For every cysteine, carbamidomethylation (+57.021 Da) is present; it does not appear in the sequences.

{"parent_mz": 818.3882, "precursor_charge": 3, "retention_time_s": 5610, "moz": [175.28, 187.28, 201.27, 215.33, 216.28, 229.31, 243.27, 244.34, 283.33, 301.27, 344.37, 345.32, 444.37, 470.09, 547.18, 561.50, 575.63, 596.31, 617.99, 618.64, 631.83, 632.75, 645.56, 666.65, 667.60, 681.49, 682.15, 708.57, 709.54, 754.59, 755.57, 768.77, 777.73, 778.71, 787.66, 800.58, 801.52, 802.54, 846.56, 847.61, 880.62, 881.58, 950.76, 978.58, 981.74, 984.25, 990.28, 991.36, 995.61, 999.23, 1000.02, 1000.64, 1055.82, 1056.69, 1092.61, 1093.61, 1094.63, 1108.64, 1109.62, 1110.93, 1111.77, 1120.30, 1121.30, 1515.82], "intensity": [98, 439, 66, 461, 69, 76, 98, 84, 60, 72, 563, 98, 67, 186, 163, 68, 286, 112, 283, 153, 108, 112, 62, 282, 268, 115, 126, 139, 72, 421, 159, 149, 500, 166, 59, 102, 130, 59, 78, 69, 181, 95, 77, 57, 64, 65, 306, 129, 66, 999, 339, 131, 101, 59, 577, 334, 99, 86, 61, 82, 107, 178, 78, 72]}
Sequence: TLEIPGSSDPNIVPDGDFSSLVR and a calcium ion in place of two protons (+37.947 Da), position not fixed by the fragments [0.90]
Precursor neutral mass: 2452.143 Da
Interpreted peaks: 175.28 = y1; 187.28 = a2; 215.33 = b2; 344.37 = b3; 547.18 = y10(2+); 561.50 = y5; 575.63 = b11(2+); 596.31 = y11(2+); 631.83 = b12(2+); 681.49 = b13(2+); 708.57 = y6; 709.54 = y6 13C; 787.66 = b15(2+); 880.62 = y8; 881.58 = y8 13C; 950.76 = y18(2+); 978.58 = y9-NH3; 981.74 = b19-H2O(2+); 990.28 = y19-H2O(2+) or b19(2+); 995.61 = y9; 999.23 = y19(2+); 1055.82 = y20(2+); 1092.61 = y10; 1093.61 = y10 13C; 1120.30 = y21(2+); 1515.82 = y14

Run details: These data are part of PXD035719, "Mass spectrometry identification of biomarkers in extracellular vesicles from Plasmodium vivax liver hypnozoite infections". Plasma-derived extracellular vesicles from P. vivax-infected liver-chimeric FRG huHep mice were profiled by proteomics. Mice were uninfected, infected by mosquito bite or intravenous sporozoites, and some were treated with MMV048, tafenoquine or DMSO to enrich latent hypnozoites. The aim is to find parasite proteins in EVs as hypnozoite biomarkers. Conditions of this sample: material: plasma extracellular vesicles. Peptides were generated by digestion with trypsin. How were the spectra acquired? On Orbitrap Fusion Lumos, using HCD. Fragment tolerance: 0.5 m/z.